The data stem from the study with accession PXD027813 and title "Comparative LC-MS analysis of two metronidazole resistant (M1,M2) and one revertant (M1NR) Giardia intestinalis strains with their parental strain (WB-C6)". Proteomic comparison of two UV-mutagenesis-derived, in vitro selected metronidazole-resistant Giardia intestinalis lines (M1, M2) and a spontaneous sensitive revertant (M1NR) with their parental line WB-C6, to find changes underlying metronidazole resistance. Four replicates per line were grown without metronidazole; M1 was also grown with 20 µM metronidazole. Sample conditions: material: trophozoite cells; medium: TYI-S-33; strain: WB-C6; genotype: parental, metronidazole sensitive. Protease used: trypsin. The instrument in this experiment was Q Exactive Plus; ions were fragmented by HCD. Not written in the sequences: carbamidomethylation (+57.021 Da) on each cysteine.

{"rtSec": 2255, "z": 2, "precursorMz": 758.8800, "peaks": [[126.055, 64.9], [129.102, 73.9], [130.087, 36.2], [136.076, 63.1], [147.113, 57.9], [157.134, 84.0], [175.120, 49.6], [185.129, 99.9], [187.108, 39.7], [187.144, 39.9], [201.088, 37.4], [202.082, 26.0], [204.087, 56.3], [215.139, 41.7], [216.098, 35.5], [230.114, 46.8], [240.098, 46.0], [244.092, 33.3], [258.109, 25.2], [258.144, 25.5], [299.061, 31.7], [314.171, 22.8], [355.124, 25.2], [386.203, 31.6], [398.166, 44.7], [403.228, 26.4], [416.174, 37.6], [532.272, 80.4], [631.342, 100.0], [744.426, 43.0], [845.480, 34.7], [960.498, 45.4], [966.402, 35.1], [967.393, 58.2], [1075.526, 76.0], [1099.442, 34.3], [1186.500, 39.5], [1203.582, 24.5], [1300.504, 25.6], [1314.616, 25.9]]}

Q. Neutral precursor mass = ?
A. Mass (neutral) 1515.745 Da, computed as (m/z − 1.00728) × 2.

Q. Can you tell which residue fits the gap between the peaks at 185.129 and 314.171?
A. For a gap of 129.042, the match is glutamate (E), with residue mass 129.043.

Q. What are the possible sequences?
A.
#1 IAEQDDTIVEQQK, near certain, 99%

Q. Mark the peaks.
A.
ion	m/z
y1-H2O	129.10
y1-NH3	130.09
y1	147.11
a2	157.13
b2	185.13
internal-TI-CO	187.14
internal-AE	201.09
internal-TI	215.14
internal-QD-CO	216.10
internal-EQ-CO	230.11
internal-EQ-H2O	240.10
internal-QD	244.09
internal-EQ	258.11
y2-NH3	258.14
b3	314.17
y3-NH3	386.20
y3	403.23
y4	532.27
y5	631.34
y6	744.43
y7	845.48
y8	960.50
y9	1075.53
y10	1203.58
y11-H2O	1314.62

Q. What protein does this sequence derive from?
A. Coiled-coil protein (GL50803_0041258, A0A644F6U9, Giardia intestinalis), residues 321 to 333.